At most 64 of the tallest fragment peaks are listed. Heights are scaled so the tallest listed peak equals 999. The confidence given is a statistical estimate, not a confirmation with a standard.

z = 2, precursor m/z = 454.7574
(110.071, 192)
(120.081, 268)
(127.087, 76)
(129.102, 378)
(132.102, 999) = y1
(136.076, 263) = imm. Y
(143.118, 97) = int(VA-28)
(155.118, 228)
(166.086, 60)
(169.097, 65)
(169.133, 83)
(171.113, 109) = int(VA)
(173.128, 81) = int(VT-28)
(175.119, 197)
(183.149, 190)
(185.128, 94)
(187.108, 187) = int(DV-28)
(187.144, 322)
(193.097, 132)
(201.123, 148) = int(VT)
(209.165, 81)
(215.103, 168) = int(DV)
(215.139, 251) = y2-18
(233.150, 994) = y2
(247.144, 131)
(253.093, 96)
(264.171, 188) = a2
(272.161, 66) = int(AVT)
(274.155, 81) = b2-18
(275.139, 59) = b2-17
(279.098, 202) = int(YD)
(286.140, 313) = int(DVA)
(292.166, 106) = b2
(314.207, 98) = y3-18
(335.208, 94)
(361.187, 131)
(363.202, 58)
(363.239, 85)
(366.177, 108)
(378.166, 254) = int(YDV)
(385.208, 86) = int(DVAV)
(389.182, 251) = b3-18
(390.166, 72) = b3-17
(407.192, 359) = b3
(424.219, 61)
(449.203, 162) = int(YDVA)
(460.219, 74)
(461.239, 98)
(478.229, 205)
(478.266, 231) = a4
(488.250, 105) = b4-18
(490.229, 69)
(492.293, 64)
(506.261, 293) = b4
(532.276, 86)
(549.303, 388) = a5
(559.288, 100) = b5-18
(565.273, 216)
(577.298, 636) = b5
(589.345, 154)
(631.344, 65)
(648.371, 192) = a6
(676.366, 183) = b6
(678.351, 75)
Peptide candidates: {"KYDVAVTL": "99%"}
Mods: none; Formula: C42H69N9O13; Theoretical neutral mass: 907.5015 Da; Explained intensity: 65%; Bond coverage: 6 of 7; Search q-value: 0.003; Order not shown by the fragments: K1-Y2

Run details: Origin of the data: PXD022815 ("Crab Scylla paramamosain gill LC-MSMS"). The analysed material came from Scylla paramamosain. Enzyme used for proteolysis: trypsin. The measurements used Orbitrap Fusion Lumos as the mass spectrometer and HCD for fragmentation.